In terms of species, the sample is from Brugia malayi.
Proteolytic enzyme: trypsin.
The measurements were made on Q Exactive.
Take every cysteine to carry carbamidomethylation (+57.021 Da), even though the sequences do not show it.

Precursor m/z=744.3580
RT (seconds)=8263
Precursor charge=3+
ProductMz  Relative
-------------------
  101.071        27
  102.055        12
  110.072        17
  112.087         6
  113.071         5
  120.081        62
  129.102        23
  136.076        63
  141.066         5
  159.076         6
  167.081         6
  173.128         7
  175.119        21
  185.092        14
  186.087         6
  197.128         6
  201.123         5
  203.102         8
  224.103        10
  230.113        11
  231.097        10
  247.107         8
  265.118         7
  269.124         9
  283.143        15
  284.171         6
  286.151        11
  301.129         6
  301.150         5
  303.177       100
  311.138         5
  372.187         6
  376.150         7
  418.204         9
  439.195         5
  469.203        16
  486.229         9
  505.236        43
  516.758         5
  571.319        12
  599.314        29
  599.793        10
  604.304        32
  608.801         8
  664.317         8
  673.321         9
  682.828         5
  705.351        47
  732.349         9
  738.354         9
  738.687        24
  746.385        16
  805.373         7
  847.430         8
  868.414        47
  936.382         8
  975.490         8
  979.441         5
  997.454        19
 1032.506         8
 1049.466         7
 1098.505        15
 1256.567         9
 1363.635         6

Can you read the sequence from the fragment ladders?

The precursor at m/z 744.3580, charge 3+, has a neutral mass of 2230.052 Da.

Series: y; read from: C-terminus; start: water plus a proton (19.018):
y1 175.119: +156.101 = R
y2 303.177: +128.058 = Q
y3 418.204: +115.027 = D
y4 505.236: +87.032 = S
y5 604.304: +99.068 = V
y6 705.351: +101.047 = T
y7 868.414: +163.063 = Y
y8 997.454: +129.040 = E
y9 1098.505: +101.051 = T
y11 1256.567: +158.062 = a gap (could be A + S, or G + T, in either order)
Gap between the last y ion and the whole peptide (MH+): 974.49 = a stretch that the mass alone does not identify

b ions in order from the N-terminus, measured from a proton (1.007):
b(n) 301.150: +300.143 = a stretch that the mass alone does not identify
b(n) 372.187: +71.037 = A
b(n) 486.229: +114.042 = N
b(n) 599.314: +113.085 = L/I
b(n) 746.385: +147.071 = F
b(n) 847.430: +101.045 = T
b(n) 975.490: +128.060 = Q
b(n) 1032.506: +57.016 = G
b(n) 1363.635: +331.129 = a stretch that the mass alone does not identify

Given the precursor mass, the b ion at 1032.506 and the y ion at 1098.505 break bonds that are 101.06 apart: T

Reading, N- to C-terminus: <300.143>ANLFTQGTTEYTVSDQR (unresolved stretches are given as masses). L stands for leucine or isoleucine, which have the same mass.

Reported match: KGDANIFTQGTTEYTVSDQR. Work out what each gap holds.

KGD accounts for the 300.143 gap (calc. 300.143).
Its calculated mass is 2230.050 Da, and the precursor gives 2230.052.

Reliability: 99%
Labelled peaks: y2+ 303.177, Y immonium 136.076, F immonium 120.081, y7+ 868.414, y6+ 705.351, y4+ 505.236, y5+ 604.304, b6+ 599.314, Q immonium 101.071, precursor-NH3+++ 738.687, y1+ 175.119, y8+ 997.454, b5-NH3+ 469.203, b7+ 746.385, y9+ 1098.505, b3-H2O+ 283.143, int TT-H2O 185.092, E immonium 102.055, a6+ 571.319, y2-NH3+ 286.151, int TQ 230.113, int TE 231.097, y11+ 1256.567, b13-H2O++ 673.321, precursor-H2O+++ 738.354, b5+ 486.229, y3+ 418.204, b8+ 847.430, int YT-H2O 247.107, b12-H2O++ 608.801, b10+ 1032.506, int TT 203.102, b9+ 975.490, int YT 265.118, int TV-CO 173.128, b15-H2O++ 805.373, R-NH3 immonium 112.087, int AN 186.087, int GT 159.076, b13+ 1363.635, b4+ 372.187, int TV 201.123, int GT-H2O 141.066, b3+ 301.150, b10++ 516.758, y8-H2O+ 979.441